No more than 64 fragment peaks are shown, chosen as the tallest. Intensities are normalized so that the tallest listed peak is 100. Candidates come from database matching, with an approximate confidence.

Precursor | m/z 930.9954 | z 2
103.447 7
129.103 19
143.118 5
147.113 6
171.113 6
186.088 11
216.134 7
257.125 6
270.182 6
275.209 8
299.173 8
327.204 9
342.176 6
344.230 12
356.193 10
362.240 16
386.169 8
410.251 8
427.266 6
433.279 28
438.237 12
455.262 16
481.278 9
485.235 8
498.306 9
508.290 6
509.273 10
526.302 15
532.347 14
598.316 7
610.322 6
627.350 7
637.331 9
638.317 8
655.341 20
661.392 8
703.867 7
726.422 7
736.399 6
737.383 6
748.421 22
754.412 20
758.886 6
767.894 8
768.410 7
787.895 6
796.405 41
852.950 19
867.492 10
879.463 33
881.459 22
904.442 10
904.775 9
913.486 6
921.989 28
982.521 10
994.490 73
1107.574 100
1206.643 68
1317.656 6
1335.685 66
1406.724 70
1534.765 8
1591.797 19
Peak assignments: 129.103 a2 | 143.118 internal GI-CO | 147.113 y1 | 171.113 internal GI | 186.088 internal GQ | 216.134 internal SK | 257.125 internal GQA | 270.182 b3 | 275.209 y2 | 299.173 internal IGQ | 327.204 b4 | 344.230 y3-H2O | 356.193 internal GIGQ | 362.240 y3 | 386.169 internal GQAE | 427.266 a5 | 433.279 y4 | 438.237 b5-NH3 | 455.262 b5 | 498.306 a6 | 508.290 b6-H2O | 509.273 b6-NH3 | 526.302 b6 | 532.347 y5 | 627.350 a7 | 637.331 b7-H2O | 638.317 b7-NH3 | 655.341 b7 | 661.392 y6 | 703.867 y13^2 | 736.399 b8-H2O | 737.383 b8-NH3 | 748.421 y7 | 754.412 b8 | 758.886 y14-H2O^2 | 767.894 y14^2 | 787.895 y15-NH3^2 | 796.405 y15^2 | 852.950 y16^2 | 867.492 b9 | 879.463 y8 | 881.459 y17^2 | 921.989 prec-H2O^2 | 982.521 b10 | 994.490 y9 | 1107.574 y10 | 1206.643 y11 | 1335.685 y12 | 1406.724 y13 | 1591.797 y15
Ranked matches:
  VGIGQAEVIDMSEVASKK - 99%
Precursor error: +5.4 ppm; Intensity explained: 90%; Bonds covered: 17 of 17; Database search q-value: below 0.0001; Source protein: inorganic diphosphatase (ppaC, Q6M0Q0); Species: Methanococcus maripaludis; Observed mass: 1859.976 Da

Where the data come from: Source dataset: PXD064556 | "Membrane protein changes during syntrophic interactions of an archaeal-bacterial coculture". The study covers Nitratidesulfovibrio vulgaris str. Hildenborough and Methanococcus maripaludis S2. Experimental condition: treatment: monoculture; material: whole cells; medium: CCMA medium, anaerobic, 37 °C; time: stationary phase. Protein cleavage by trypsin. Measured on Orbitrap Exploris 480 (HCD).